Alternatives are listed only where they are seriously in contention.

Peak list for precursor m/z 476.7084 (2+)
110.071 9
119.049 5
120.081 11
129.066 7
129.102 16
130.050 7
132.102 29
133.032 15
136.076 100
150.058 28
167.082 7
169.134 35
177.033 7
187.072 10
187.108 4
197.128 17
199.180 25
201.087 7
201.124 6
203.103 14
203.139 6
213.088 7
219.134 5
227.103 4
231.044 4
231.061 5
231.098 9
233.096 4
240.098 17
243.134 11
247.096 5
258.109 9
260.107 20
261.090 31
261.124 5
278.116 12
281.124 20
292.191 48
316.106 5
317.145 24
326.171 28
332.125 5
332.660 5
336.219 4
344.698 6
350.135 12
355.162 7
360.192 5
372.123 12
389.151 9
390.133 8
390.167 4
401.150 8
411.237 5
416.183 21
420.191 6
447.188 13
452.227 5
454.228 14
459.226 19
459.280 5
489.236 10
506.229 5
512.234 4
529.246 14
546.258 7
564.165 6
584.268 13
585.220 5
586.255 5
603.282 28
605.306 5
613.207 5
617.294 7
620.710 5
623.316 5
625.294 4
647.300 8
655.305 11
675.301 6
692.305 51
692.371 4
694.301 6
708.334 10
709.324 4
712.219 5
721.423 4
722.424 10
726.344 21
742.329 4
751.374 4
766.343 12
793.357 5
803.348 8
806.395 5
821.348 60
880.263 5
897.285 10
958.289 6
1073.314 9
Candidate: GEYPVEQM
Match confidence: 0.99
Could also be: n/a
Mods: none
Calculated monoisotopic mass: 951.4008 Da
Mass error: +1.5 ppm
Bond coverage: 6 of 7
Source protein: E3 ubiquitin-protein ligase RNF144A (RNF144A, P50876)
Stretches of unproven order: G1-E2
Interpreted peaks:
m/z 136.076: immonium Y
m/z 150.058: y1
m/z 187.072: b2
m/z 260.107: y2-18
m/z 261.090: y2-17
m/z 278.116: y2
m/z 326.171: internal PVE
m/z 332.125: b3-18
m/z 350.135: b3
m/z 360.192: internal YPV
m/z 389.151: y3-18
m/z 390.133: y3-17
m/z 390.167: internal EYP
m/z 447.188: b4
m/z 454.228: internal PVEQ
m/z 489.236: internal EYPV
m/z 506.229: y4
m/z 546.258: b5
m/z 586.255: y5-17
m/z 603.282: y5
m/z 647.300: a6
m/z 675.301: b6
m/z 766.343: y6

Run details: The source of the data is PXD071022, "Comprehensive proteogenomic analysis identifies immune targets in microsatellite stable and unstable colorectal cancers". The sample under study is from Homo sapiens. Conditions of this sample: material: primary tumor tissue (large intestine); clinical group: colorectal adenocarcinoma; extract: HLA class I peptides (W6/32 immunoprecipitation). No protease was added before measurement. Measurements were performed with Orbitrap Ascend as the instrument.